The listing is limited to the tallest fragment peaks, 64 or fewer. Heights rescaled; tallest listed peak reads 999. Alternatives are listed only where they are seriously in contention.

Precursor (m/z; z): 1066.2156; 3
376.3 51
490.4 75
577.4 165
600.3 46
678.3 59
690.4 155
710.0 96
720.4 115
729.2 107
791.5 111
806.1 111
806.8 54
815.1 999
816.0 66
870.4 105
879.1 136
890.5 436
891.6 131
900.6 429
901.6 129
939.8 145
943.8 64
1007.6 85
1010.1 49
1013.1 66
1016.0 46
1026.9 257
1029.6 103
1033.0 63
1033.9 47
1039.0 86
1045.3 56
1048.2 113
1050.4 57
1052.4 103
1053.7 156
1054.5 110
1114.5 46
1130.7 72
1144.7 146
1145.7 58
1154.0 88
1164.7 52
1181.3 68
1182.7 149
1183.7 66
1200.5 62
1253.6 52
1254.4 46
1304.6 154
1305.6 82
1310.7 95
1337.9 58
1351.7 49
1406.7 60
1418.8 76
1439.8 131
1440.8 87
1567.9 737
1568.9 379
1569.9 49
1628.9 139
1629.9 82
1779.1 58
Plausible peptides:
* [TMT6plex]-YVWLVYEQEQPLNC[Carbamidomethyl]DEPILSNK[TMT6plex] picked at isotope +1 (85%)
Elemental formula: C140[13C]8H225N31[15N]2O43S; Matched intensity: 75%; Order not fixed by the main ion series: Y1-L4, P11-L12, N13-C14, P17-I18
Labelled peaks: y1 (376.3), y2 (490.4), y3 (577.4), y4 (690.4), y10++ (710.0), b9++ (720.4), b4 (791.5), y12-H2O++ (806.1), y12++ (815.1), y13++ (879.1), b5 (890.5), b5 isotope (891.6), y6 (900.6), y6 isotope (901.6), y14++ (943.8), y15++ (1007.6), b14++ (1026.9), y7 (1029.6), b6 (1053.7), b6 isotope (1054.5), y8 (1144.7), y8 isotope (1145.7), y17++ (1154.0), b7-H2O (1164.7), b7 (1182.7), b7 isotope (1183.7), b18++ (1253.6), b8 (1310.7), y10 (1418.8), b9 (1439.8), b9 isotope (1440.8), b10 (1567.9), b10 isotope (1568.9), y12 (1628.9), y12 isotope (1629.9)

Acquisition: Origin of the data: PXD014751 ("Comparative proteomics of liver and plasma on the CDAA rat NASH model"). The material is from Rattus norvegicus. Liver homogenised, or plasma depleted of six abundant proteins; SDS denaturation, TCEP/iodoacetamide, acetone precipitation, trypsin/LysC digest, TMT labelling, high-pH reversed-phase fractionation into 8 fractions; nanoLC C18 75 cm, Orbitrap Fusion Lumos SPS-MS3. Conditions of this sample: strain: Han Wistar (RjHan:WI); time: 12 weeks on diet; diet: CDAA and CSAA animals mixed in one TMT plex. The protease here was trypsin. Instrument: Orbitrap Fusion Lumos; fragmentation: CID. Expect fragment mass errors of up to 0.5 m/z.